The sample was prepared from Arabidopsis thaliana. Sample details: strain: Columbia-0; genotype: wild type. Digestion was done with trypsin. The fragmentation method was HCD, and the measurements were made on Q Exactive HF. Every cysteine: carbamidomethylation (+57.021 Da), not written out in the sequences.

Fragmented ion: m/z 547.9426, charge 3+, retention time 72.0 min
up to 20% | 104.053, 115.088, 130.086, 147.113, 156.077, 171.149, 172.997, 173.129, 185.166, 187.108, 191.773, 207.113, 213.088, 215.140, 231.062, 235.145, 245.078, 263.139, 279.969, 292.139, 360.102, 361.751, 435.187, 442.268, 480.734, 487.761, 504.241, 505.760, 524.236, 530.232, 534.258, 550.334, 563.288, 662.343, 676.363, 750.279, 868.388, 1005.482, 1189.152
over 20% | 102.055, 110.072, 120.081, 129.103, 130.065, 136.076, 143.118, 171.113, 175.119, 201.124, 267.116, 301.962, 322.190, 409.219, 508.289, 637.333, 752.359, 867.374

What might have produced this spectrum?
VKDVYGLDDEVSFR
Confidence in the match: 98%

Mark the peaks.
175.119,y1
322.190,y2
409.219,y3
508.289,y4
637.333,y5
752.359,y6
867.374,y7
442.268,b4
662.343,b6
1005.482,b9
143.118,internal GL-CO
171.113,internal GL
187.108,internal VS
231.062,internal DD
235.145,internal VY-CO
245.078,internal DE
263.139,internal VY
360.102,internal DDE
435.187,internal DVYG
102.055,imm(E)
120.081,imm(F)
136.076,imm(Y)

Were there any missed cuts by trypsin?
The sequence shows 1: after K2.

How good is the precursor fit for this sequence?
The error is +0.8 ppm relative to the theoretical m/z of 547.9421.